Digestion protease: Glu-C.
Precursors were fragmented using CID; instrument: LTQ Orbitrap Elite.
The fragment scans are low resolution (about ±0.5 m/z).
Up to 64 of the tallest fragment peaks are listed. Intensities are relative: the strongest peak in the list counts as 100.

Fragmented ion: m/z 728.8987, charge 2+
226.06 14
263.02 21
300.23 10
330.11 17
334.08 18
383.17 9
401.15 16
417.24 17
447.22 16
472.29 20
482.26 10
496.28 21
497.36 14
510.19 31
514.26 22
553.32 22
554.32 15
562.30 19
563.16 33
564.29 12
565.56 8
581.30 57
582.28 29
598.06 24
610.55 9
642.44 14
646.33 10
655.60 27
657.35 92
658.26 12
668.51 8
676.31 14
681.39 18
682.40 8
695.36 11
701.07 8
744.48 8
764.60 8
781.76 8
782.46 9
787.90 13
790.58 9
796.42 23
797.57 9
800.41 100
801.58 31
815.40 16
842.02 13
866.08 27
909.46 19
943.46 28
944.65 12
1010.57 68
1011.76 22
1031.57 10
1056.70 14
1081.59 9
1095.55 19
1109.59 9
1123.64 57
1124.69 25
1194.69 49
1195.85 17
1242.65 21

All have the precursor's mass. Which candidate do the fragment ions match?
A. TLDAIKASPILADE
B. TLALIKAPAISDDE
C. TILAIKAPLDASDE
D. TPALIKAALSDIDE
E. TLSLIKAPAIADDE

A, peptide TLDAIKASPILADE. Compare the matched b and y ions: 22 for A, 5 for B, 7 for C, 8 for D and 7 for E.

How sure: 99%
Identified fragments: 263.02 y2; 334.08 y3; 447.22 y4; 657.35 y6; 744.48 y7; 815.40 y8; 943.46 y9; 472.29 y9++; 1056.70 y10; 1242.65 y12; 330.11 b3; 401.15 b4; 514.26 b5; 642.44 b6; 800.41 b8; 1010.57 b10; 1123.64 b11; 1194.69 b12; 1109.59 y11-H2O; 383.17 b4-H2O; 496.28 b5-H2O; 695.36 b7-H2O; 782.46 b8-H2O; 658.26 y6 iso1; 801.58 b8 iso1; 944.65 y9 iso1; 1011.76 b10 iso1; 1124.69 b11 iso1; 1195.85 b12 iso1